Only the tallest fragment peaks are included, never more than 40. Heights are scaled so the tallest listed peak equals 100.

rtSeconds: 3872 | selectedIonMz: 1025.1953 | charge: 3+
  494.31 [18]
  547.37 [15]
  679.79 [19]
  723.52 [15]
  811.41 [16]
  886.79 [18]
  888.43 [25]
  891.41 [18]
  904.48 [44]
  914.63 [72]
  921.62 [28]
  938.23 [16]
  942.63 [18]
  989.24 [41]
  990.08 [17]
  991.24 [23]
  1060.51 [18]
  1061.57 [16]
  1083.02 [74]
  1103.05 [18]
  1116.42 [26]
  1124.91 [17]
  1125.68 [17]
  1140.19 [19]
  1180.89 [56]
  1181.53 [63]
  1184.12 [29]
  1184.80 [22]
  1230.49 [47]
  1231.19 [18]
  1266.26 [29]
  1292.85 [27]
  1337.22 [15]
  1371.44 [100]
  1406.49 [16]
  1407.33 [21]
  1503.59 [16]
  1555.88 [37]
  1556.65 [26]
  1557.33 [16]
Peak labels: 1371.44: y26 2+; 914.63: y26 3+; 1180.89: y22 2+; 1230.49: y23 2+; 904.48: b18 2+ or y8; 1266.26: y24 2+ or y11; 991.24: y9; 1060.51: y20 2+; 1124.91: y21 2+ or b22-H2O 2+; 1406.49: y27 2+; 938.23: y27 3+
Interpretation: TC(+57.02)APLAVLQGHSASITSLQFSPLC(+57.02)SGSKR (prob. 0.90)
PTMs: carbamidomethylation on C2 and carbamidomethylation on C24
Calculated mass: 3072.5485 Da
Mass error: +5.1 ppm
Explained intensity: 38%
Cleavages seen: 6 of 28
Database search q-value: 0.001
Source protein: PH-interacting protein (PHIP, Q8WWQ0)
Species: Homo sapiens
Observed mass: 3072.564 Da
Order taken from the database: T1-C2, P4-A6, L8-Q9, G10-F20, S21-R29

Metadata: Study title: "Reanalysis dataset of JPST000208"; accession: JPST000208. The analysed material came from Homo sapiens. The sample: material: cultured cells; health: colorectal cancer; mixed cell lines: SW480 (non-metastatic) and SW620 (metastatic). Proteolysis was carried out with trypsin. Acquisition was done on LTQ Orbitrap Velos. Expect fragment mass errors of up to 0.5 m/z.